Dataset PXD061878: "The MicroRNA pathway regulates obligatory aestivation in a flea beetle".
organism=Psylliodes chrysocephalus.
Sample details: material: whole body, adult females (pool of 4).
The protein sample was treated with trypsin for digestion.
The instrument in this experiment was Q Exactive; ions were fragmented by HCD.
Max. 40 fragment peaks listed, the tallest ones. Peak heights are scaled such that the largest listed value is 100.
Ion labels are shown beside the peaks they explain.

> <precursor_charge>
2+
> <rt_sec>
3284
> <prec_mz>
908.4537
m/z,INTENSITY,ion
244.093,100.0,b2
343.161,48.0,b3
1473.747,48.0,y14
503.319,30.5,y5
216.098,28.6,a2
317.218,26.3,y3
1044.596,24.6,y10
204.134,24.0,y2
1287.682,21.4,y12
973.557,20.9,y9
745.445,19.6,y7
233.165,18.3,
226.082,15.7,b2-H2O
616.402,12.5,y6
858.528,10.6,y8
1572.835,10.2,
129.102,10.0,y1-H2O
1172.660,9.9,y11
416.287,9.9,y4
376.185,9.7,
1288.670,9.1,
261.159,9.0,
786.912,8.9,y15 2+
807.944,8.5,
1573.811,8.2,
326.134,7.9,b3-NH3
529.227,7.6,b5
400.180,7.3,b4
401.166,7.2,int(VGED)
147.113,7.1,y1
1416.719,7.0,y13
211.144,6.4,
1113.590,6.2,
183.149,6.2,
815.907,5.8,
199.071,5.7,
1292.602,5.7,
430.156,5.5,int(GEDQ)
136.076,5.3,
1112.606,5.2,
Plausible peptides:
1. NEVGEDQADIEISVLGK (99%)
Monoisotopic mass: 1814.8898 Da | Share of listed intensity explained: 81% | Bonds covered: 15 of 16 | Source protein: non-specific serine/threonine protein kinase (PSYICH_LOCUS4557, A0A9P0CR31) | Residues: 3537-3553 | Precursor neutral mass: 1814.893 Da